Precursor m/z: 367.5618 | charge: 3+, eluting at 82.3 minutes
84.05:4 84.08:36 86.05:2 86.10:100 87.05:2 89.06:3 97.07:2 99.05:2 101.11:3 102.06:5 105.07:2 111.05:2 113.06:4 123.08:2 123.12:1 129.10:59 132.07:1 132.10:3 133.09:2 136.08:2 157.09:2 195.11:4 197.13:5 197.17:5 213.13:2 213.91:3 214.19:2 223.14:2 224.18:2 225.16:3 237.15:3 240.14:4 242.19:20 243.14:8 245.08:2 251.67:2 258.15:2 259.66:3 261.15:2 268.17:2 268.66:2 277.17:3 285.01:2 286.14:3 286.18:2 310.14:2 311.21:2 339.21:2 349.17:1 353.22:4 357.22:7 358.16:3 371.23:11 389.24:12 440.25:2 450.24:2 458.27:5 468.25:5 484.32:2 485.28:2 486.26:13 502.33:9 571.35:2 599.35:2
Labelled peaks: 84.05: imm(E-18) | 84.08: imm(K-17) | 86.10: imm(L/I) | 101.11: a1 | 102.06: imm(E) | 132.10: y1 | 214.19: a2 | 224.18: b2-18 | 225.16: b2-17 | 240.14: int(KE-18) | 242.19: b2 | 243.14: y2-18 | 245.08: int(DE) | 251.67: y4^2+ | 258.15: int(KE) | 261.15: y2 | 339.21: b3-18 | 357.22: b3 | 358.16: int(LDE) | 371.23: y3-18 | 389.24: y3 | 458.27: a4 | 468.25: b4-18 | 484.32: y4-18 | 486.26: b4 | 502.33: y4 | 571.35: a5 | 599.35: b5
Putative IDs:
* KLDEILKEI | 99%
Mods: none; Monoisotopic mass: 1099.6489 Da; Matched intensity: 66%; Bond coverage: 7 of 8; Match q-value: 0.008; Source protein: Coronin-1C (CORO1C, Q9ULV4); Position in protein: 440-448; Organism: Homo sapiens; Neutral mass: 1099.664 Da; Order not shown by the fragments: K1-L2

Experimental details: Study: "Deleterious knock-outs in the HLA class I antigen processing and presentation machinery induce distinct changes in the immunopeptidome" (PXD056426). The analysed material came from Homo sapiens. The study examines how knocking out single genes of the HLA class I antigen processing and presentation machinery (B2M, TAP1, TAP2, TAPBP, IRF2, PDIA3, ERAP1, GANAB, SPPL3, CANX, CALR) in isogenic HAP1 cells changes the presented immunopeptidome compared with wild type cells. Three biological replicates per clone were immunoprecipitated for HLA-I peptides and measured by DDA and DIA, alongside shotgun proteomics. Sample conditions: strain: HAP1; material: cultured cells; extract: HLA class I immunopeptides (W6/32 immunoprecipitation). Protease: none. MS2 spectra: HCD, acquired on Q Exactive HF.